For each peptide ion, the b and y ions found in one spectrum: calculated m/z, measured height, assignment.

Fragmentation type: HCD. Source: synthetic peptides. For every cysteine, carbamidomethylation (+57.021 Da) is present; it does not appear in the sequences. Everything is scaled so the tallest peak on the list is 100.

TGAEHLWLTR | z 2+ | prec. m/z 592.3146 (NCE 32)
159.076[28] b2
175.119[21] y1
230.114[26] b3
276.167[17] y2
359.156[8] b4
389.251[29] y3
413.240[56] y6++
477.761[12] y7++
496.215[29] b5
513.280[22] y8++
541.791[37] y9++
575.330[100] y4
609.299[28] b6
688.414[86] y5
795.378[9] b7
825.473[62] y6
908.462[6] b8
954.516[22] y7
1009.510[2] b9
1025.553[9] y8
1082.574[4] y9

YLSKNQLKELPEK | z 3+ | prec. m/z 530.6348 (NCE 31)
147.113[14] y1
276.155[2] y2
277.155[16] b2
364.187[2] b3
367.695[1] b6++
372.219[2] y6++
373.208[19] y3
486.292[6] y4
549.811[8] y9++
552.806[2] b9++
609.348[3] b10++
613.859[8] y10++
615.335[7] y5
657.375[100] y11++
657.874[64] b11++
713.917[23] y12++
722.396[4] b12++
734.383[2] b6
743.430[6] y6
847.467[2] b7
856.514[2] y7
1098.615[3] y9

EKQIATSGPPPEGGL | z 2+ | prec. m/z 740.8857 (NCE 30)
132.102[19] y1
189.123[12] y2
246.145[14] y3
258.145[16] b2
386.203[27] b3
456.743[3] b9++
472.240[49] y5
499.287[22] b4
505.269[9] b10++
569.293[81] y6
570.325[25] b5
618.317[2] b12++
646.828[4] b13++
666.346[100] y7
671.372[12] b6
723.367[54] y8
758.404[6] b7
810.399[25] y9
815.426[12] b8
911.447[23] y10
912.479[15] b9
982.484[15] y11
1009.531[10] b10
1095.568[3] y12
1223.627[3] y13
1235.627[12] b12
1292.648[2] b13
1349.670[3] b14

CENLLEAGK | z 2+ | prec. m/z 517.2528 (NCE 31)
147.113[25] y1
204.134[38] y2
275.171[63] y3
290.081[48] b2
404.123[35] b3
404.214[54] y4
517.298[100] y5
630.292[2] b5
630.382[31] y6
744.425[98] y7
759.334[3] b6
873.468[23] y8

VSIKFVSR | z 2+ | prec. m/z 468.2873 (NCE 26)
175.119[7] y1
187.108[18] b2
262.151[7] y2
318.695[26] y5++
361.219[18] y3
375.237[47] y6++
418.753[96] y7++
428.287[2] b4
508.288[100] y4
575.355[8] b5
636.383[78] y5
674.424[2] b6
749.467[31] y6
761.456[1] b7
836.499[17] y7

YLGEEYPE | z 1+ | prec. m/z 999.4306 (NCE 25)
245.113[51] y2
277.155[6] b2
334.176[3] b3
408.177[36] y3
463.219[14] b4
537.219[3] y4
592.261[39] b5
723.283[3] y6
755.325[100] b6
852.377[6] b7

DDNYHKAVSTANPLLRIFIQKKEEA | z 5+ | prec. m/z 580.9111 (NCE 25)
472.217[20] b8++
528.987[40] y13+++
653.374[100] y17+++
658.797[40] b12++
686.397[20] y18+++
687.909[20] y11++
792.977[40] y13++

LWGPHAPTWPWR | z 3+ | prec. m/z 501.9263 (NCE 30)
175.119[16] y1
229.629[20] y3++
296.156[6] b5++
300.171[17] b2
331.674[3] b6++
361.198[10] y2
421.719[8] y6++
457.238[2] y7++
458.251[87] y3
525.767[22] y8++
574.293[13] y9++
591.304[4] b5
602.804[47] y10++
644.330[17] y4
662.341[12] b6
695.844[51] y11++
745.378[9] y5
842.431[100] y6
860.441[16] b8
913.468[30] y7
1046.521[2] b9
1050.527[7] y8

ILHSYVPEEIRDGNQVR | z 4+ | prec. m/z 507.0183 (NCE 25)
307.668[2] b5++
357.203[2] b6++
364.234[2] b3
405.729[2] b7++
438.225[100] y11+++
451.266[2] b4
479.265[6] y8++
543.786[15] y9++
608.307[17] y10++
614.330[15] b5
656.834[97] y11++
713.398[15] b6

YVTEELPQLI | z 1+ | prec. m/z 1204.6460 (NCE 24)
470.297[100] y4
493.229[1] b4
583.381[12] y5
622.272[11] b5
712.424[2] y6
735.356[36] b6
832.409[3] b7
960.467[12] b8
1073.551[39] b9

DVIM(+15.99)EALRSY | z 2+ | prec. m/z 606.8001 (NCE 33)
182.081[19] y1
215.103[54] b2
269.113[8] y2
328.187[21] b3
425.214[29] y3
443.210[14] y7++
475.222[5] b4
499.752[25] y8++
538.298[28] y4
609.336[45] y5
675.302[5] b6
738.378[100] y6
885.413[92] y7
944.487[6] b8
998.498[26] y8

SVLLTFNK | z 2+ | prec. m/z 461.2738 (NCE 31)
147.113[9] y1
187.108[81] b2
261.156[43] y2
300.192[19] b3
408.224[35] y3
509.272[75] y4
622.356[53] y5
735.440[100] y6

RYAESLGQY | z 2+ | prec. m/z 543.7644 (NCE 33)
182.081[61] y1
310.140[7] y2
320.172[2] b2
360.687[2] b6++
367.161[4] y3
389.198[4] b7++
391.209[5] b3
520.251[24] b4
607.283[82] b5
720.367[100] b6
777.389[68] b7
905.448[65] b8

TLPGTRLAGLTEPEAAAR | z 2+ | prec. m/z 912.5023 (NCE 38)
175.119[100] y1
215.139[18] b2
246.156[10] y2
388.230[59] y4
614.326[89] y6
626.362[12] b6
805.436[41] y16++
844.416[18] y8
861.979[8] y17++
867.505[7] b9
957.500[16] y9
1014.521[48] y10
1085.559[45] y11
1198.643[34] y12
1210.679[52] b12
1436.774[13] b14
1649.886[13] b17